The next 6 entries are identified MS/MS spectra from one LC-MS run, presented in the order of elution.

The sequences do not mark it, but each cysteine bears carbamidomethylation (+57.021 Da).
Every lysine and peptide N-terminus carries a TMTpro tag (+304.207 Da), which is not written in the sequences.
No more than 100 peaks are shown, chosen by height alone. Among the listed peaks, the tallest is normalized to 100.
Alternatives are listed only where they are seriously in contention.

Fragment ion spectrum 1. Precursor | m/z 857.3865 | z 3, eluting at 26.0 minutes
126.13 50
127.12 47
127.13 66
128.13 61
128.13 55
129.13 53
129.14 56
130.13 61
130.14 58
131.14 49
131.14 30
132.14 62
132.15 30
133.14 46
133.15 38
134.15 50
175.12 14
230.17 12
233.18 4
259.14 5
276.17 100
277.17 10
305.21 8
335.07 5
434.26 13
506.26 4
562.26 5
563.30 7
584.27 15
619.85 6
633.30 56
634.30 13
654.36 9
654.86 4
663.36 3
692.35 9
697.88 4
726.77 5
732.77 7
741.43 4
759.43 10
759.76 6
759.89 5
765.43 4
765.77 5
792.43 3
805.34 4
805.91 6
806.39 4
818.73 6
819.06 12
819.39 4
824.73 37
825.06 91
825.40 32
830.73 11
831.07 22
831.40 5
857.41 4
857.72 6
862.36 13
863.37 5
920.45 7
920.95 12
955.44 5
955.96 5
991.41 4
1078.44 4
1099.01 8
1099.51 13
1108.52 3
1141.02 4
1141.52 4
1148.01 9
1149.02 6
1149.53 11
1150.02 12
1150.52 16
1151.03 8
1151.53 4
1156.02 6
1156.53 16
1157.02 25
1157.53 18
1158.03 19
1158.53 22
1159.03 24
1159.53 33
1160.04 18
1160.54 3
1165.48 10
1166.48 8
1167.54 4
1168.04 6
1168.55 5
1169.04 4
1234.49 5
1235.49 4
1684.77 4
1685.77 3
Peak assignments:
276.17 → y_2+
825.06 → p-H3PO4+++ isotope
127.13 → tag reporter
132.14 → tag reporter
130.13 → tag reporter
128.13 → tag reporter
130.14 → tag reporter
633.30 → y_6+
129.14 → tag reporter
128.13 → tag reporter
129.13 → tag reporter
134.15 → tag reporter
126.13 → tag reporter
131.14 → tag reporter
127.12 → tag reporter
133.14 → tag reporter
133.15 → tag reporter
824.73 → p-H3PO4+++
825.40 → p-H3PO4+++ 2nd isotope
131.14 → tag reporter
132.15 → tag reporter
1150.52 → b_17-H3PO4++ 2nd isotope
175.12 → y_1+
634.30 → y_6+ isotope
1099.51 → b_16-H3PO4++ isotope
434.26 → b_1+
862.36 → y_9+
1150.02 → b_17-H3PO4++ isotope
920.95 → b_12-H3PO4++ isotope
1149.53 → b_17-H3PO4++
1165.48 → y_12+
277.17 → y_2+ isotope
1148.01 → b_16++
692.35 → b_3+
654.36 → b_6-H3PO4++
305.21 → whole tag
1151.03 → b_17-H3PO4++ 3rd isotope
1166.48 → y_12+ isotope
1099.01 → b_16-H3PO4++
920.45 → b_12-H3PO4++
563.30 → b_2+
619.85 → b_5++
805.91 → b_9-H3PO4++
863.37 → y_9+ isotope
1234.49 → y_13-H3PO4+
562.26 → y_5+
955.44 → y_16-H3PO4++
259.14 → y_2-NH3+
697.88 → b_7-H3PO4++
805.34 → y_8+
991.41 → y_10+
1078.44 → y_11+
1235.49 → y_13-H3PO4+ isotope
806.39 → b_4+
654.86 → b_6-H3PO4++ isotope
Ranking: {"EEENKS[Phospho]SSEGGDAGNDTR": "95%", "EEENKSS[Phospho]SEGGDAGNDTR": "5%"}
These differ only in where the modification sits.
Protein: Hepatoma-derived growth factor-related protein 3 (HDGFL3, Q9Y3E1); Residues: 173-190; Observed mass: 2569.138 Da

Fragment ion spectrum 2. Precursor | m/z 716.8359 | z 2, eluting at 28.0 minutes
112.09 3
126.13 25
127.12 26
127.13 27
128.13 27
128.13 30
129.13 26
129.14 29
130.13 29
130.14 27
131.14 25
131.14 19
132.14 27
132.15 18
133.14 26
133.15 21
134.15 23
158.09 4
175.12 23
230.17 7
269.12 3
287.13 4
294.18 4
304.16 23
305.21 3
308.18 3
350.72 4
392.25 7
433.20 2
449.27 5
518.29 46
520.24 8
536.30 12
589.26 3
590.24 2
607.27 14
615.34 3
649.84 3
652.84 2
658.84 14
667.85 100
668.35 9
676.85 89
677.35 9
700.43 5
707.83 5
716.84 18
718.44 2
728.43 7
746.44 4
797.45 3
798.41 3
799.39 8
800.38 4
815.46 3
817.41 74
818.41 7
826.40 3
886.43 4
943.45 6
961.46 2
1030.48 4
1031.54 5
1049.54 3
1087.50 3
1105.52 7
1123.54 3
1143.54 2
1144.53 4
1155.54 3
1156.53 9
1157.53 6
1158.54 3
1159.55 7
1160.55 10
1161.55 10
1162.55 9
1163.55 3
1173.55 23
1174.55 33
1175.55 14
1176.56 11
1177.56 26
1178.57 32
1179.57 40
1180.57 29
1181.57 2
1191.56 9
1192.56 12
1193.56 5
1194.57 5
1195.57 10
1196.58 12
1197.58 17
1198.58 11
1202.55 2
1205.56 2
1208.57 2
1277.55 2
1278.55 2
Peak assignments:
667.85 → p-H3PO4++
817.41 → y_7+
518.29 → b_3-H3PO4+
128.13 → tag reporter
130.13 → tag reporter
129.14 → tag reporter
127.13 → tag reporter
130.14 → tag reporter
132.14 → tag reporter
128.13 → tag reporter
129.13 → tag reporter
127.12 → tag reporter
133.14 → tag reporter
126.13 → tag reporter
131.14 → tag reporter
134.15 → tag reporter
175.12 → y_1+
304.16 → y_2+
133.15 → tag reporter
131.14 → tag reporter
716.84 → p++
132.15 → tag reporter
607.27 → y_5+
668.35 → p-H3PO4++ isotope
799.39 → y_7-H2O+
520.24 → y_4+
818.41 → y_7+ isotope
392.25 → b_1+
728.43 → b_5-H3PO4+
943.45 → y_9-H3PO4+
1031.54 → b_8-H3PO4+
449.27 → b_2+
707.83 → p-H2O++
800.38 → y_7-NH3+
886.43 → y_8-H3PO4+
158.09 → y_1-NH3+
287.13 → y_2-NH3+
305.21 → whole tag
589.26 → y_5-H2O+
815.46 → b_6-H3PO4+
615.34 → b_4-H3PO4+
112.09 → imm. R-NH3
826.40 → b_5+
798.41 → a_5+
590.24 → y_5-NH3+
433.20 → y_3+
Ranking: {"SGS[Phospho]PISSEER": "99%"}
Protein: DNA-directed RNA polymerase II subunit GRINL1A (POLR2M, P0CAP2); Residues: 268-277; Observed mass: 1431.657 Da

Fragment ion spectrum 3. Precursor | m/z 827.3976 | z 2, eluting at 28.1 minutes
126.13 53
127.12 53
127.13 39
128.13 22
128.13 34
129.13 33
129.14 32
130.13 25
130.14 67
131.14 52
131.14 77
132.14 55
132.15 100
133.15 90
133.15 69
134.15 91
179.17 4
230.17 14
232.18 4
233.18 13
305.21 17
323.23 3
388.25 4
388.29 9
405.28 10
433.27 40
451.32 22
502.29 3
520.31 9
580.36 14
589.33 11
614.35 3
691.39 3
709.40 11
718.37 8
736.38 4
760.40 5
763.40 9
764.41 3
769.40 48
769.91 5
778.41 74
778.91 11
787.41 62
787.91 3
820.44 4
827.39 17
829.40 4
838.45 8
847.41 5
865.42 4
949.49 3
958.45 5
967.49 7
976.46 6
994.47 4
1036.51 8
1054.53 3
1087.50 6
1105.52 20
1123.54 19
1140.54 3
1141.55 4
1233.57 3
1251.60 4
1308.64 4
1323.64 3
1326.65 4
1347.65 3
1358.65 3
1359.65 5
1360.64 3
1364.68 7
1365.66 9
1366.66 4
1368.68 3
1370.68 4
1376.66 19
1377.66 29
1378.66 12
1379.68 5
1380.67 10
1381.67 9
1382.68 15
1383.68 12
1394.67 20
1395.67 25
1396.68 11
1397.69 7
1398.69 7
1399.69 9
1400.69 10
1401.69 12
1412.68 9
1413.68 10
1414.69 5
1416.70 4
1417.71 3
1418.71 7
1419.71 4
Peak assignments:
132.15 → tag reporter
134.15 → tag reporter
133.15 → tag reporter
131.14 → tag reporter
778.41 → p-H3PO4++
133.15 → tag reporter
130.14 → tag reporter
132.14 → tag reporter
127.12 → tag reporter
126.13 → tag reporter
131.14 → tag reporter
433.27 → b_1+
127.13 → tag reporter
128.13 → tag reporter
129.13 → tag reporter
129.14 → tag reporter
130.13 → tag reporter
128.13 → tag reporter
451.32 → y_1+
1123.54 → y_7-H3PO4+
305.21 → whole tag
827.39 → p++
580.36 → y_2+
778.91 → p-H3PO4++ isotope
589.33 → b_3-H3PO4+
709.40 → y_3+
405.28 → a_1+
520.31 → b_2+
838.45 → y_4+
718.37 → b_4-H3PO4+
1036.51 → y_6-H3PO4+
967.49 → y_5+
976.46 → b_6-H3PO4+
847.41 → b_5-H3PO4+
820.44 → y_4-H2O+
949.49 → y_5-H2O+
691.39 → y_3-H2O+
502.29 → b_2-H2O+
Ranking: {"QSS[Phospho]EEEEK": "95%"}
Protein: Zinc transporter SLC39A7 (SLC39A7, Q92504); Residues: 274-281; Observed mass: 1652.781 Da

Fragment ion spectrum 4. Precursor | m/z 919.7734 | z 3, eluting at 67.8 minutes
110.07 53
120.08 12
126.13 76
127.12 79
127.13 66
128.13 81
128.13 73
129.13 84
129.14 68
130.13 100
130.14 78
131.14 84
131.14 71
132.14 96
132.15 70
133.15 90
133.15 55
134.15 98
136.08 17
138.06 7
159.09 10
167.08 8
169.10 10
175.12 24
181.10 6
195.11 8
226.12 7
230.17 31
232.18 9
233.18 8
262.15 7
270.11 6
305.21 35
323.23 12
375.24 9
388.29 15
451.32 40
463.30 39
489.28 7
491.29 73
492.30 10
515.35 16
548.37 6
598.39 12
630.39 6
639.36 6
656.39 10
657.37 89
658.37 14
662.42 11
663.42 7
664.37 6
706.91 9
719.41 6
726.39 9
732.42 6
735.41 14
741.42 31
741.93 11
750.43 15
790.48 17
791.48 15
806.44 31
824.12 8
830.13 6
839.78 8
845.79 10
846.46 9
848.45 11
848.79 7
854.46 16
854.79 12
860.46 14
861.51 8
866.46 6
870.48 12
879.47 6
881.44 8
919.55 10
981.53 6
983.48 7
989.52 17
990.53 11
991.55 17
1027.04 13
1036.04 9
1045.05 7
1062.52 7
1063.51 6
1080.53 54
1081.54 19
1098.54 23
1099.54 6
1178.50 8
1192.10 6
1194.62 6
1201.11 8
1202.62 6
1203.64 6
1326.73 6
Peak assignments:
130.13 → tag reporter
134.15 → tag reporter
132.14 → tag reporter
133.15 → tag reporter
657.37 → y_6+
129.13 → tag reporter
131.14 → tag reporter
128.13 → tag reporter
127.12 → tag reporter
130.14 → tag reporter
126.13 → tag reporter
491.29 → b_1+
128.13 → tag reporter
131.14 → tag reporter
132.15 → tag reporter
129.14 → tag reporter
127.13 → tag reporter
133.15 → tag reporter
1080.53 → y_10-H3PO4+
463.30 → a_1+
305.21 → whole tag
741.42 → b_8-H3PO4++
175.12 → y_1+
1081.54 → y_10-H3PO4+ isotope
735.41 → b_3+
658.37 → y_6+ isotope
120.08 → imm. F
741.93 → b_8-H3PO4++ isotope
492.30 → b_1+ isotope
159.09 → imm. W
656.39 → b_6++
375.24 → y_3+
706.91 → b_7++
726.39 → y_7-H3PO4+
1178.50 → y_10+
489.28 → y_4+
262.15 → y_2+
983.48 → y_9-H3PO4+
639.36 → y_6-H2O+
879.47 → b_5+
Ranking: {"WPFSGKTS[Phospho]PPCS[Phospho]PANLSR": "99%"}
Protein: Choline-phosphate cytidylyltransferase A (PCYT1A, P49585); Residues: 336-353; Observed mass: 2756.298 Da

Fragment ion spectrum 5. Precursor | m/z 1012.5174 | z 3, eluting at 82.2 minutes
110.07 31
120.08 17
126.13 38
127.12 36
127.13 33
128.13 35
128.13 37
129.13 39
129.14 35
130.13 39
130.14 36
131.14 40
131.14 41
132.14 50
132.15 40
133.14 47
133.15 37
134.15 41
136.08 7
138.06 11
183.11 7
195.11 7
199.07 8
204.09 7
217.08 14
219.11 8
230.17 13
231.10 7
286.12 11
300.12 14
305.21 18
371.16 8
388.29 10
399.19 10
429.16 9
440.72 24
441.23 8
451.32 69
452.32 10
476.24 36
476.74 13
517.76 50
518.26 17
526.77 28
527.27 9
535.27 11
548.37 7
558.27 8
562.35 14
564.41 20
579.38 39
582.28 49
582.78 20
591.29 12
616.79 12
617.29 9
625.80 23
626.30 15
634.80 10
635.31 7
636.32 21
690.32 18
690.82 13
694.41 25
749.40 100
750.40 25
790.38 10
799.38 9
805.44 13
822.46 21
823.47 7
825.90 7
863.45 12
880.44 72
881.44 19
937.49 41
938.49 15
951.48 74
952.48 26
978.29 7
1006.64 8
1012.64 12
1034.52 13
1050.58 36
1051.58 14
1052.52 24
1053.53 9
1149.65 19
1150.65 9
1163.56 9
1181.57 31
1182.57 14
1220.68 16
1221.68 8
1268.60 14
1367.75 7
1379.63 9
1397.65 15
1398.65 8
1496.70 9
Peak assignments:
749.40 → b_4+
951.48 → b_6+
880.44 → b_5+
451.32 → y_1+
132.14 → tag reporter
133.14 → tag reporter
937.49 → y_5+
131.14 → tag reporter
134.15 → tag reporter
132.15 → tag reporter
131.14 → tag reporter
129.13 → tag reporter
130.13 → tag reporter
579.38 → y_2+
126.13 → tag reporter
133.15 → tag reporter
128.13 → tag reporter
127.12 → tag reporter
130.14 → tag reporter
1050.58 → y_6+
128.13 → tag reporter
129.14 → tag reporter
127.13 → tag reporter
1181.57 → b_8+
952.48 → b_6+ isotope
694.41 → y_3+
750.40 → b_4+ isotope
1052.52 → b_7+
822.46 → y_4+
636.32 → b_3+
1149.65 → y_7+
881.44 → b_5+ isotope
305.21 → whole tag
120.08 → imm. F
1220.68 → y_8+
938.49 → y_5+ isotope
1397.65 → b_10+
1051.58 → y_6+ isotope
1182.57 → b_8+ isotope
217.08 → DT internal
1268.60 → b_9+
562.35 → y_2-NH3+
805.44 → y_4-NH3+
1034.52 → b_7-H2O+
535.27 → b_2+
452.32 → y_1+ isotope
1053.53 → b_7+ isotope
1379.63 → b_10-H2O+
1150.65 → y_7+ isotope
1163.56 → b_8-H2O+
1496.70 → b_11+
1398.65 → b_10+ isotope
219.11 → AF internal
1221.68 → y_8+ isotope
199.07 → DT-H2O internal
231.10 → TE internal
1367.75 → y_9+
823.47 → y_4+ isotope
Ranking: {"DDTIMATESEVTAFAVLDQDQK": "99%"}
Protein: Adenosine kinase (ADK, P55263); Residues: 286-307; Observed mass: 3034.530 Da

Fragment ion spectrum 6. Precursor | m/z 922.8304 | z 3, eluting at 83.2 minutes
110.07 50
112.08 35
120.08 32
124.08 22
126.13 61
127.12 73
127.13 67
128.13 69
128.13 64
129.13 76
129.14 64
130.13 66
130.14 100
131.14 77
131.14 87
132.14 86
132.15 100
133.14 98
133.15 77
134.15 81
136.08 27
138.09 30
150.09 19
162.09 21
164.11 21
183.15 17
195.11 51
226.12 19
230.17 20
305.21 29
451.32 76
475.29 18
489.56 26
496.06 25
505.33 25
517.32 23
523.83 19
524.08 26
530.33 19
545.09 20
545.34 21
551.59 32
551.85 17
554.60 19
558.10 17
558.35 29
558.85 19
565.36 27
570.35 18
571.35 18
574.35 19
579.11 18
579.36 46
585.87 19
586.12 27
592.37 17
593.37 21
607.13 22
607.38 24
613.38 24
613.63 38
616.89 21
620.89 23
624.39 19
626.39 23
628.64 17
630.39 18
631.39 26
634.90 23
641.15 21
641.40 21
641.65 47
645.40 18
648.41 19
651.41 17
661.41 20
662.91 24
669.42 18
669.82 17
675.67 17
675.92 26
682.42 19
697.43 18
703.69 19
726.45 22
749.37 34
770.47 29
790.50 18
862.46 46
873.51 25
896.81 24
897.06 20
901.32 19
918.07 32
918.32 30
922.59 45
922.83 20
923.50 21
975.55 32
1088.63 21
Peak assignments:
130.14 → tag reporter
132.15 → tag reporter
133.14 → tag reporter
131.14 → tag reporter
132.14 → tag reporter
134.15 → tag reporter
131.14 → tag reporter
133.15 → tag reporter
451.32 → y_1+
129.13 → tag reporter
127.12 → tag reporter
128.13 → tag reporter
127.13 → tag reporter
130.13 → tag reporter
128.13 → tag reporter
129.14 → tag reporter
126.13 → tag reporter
110.07 → imm. H
862.46 → b_5+
749.37 → b_4+
975.55 → b_6+
120.08 → imm. F
305.21 → whole tag
1088.63 → b_7+
922.83 → p+++
669.82 → y_8++
Ranking: {"SNNEIILVLQHFDNCVDK": "90%"}
Protein: Spermatogenesis-associated serine-rich protein 2 (SPATS2, Q86XZ4); Residues: 47-64; Observed mass: 2765.469 Da

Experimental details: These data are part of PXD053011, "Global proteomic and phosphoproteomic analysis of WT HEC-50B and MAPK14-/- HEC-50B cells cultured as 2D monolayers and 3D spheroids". The sample was taken from Homo sapiens. CSK lysis, reduction/alkylation, LysC/trypsin digestion, TMTpro 16plex labelling, pooling, high pH reversed-phase fractionation, Fe-NTA phosphopeptide enrichment; nanoLC on Aurora C18, 100 min gradient, Orbitrap Exploris 480 turboTMTpro, HCD. Conditions of this sample: strain: HEC-50B; material: cells; time: 12 days culture; extract: phosphopeptides (Fe-NTA enrichment); mixed conditions: wild type and MAPK14 knockout, 2D monolayer and 3D spheroid; fraction: 3. Digestion of the proteins employed trypsin. Setup: Orbitrap Exploris 480, HCD.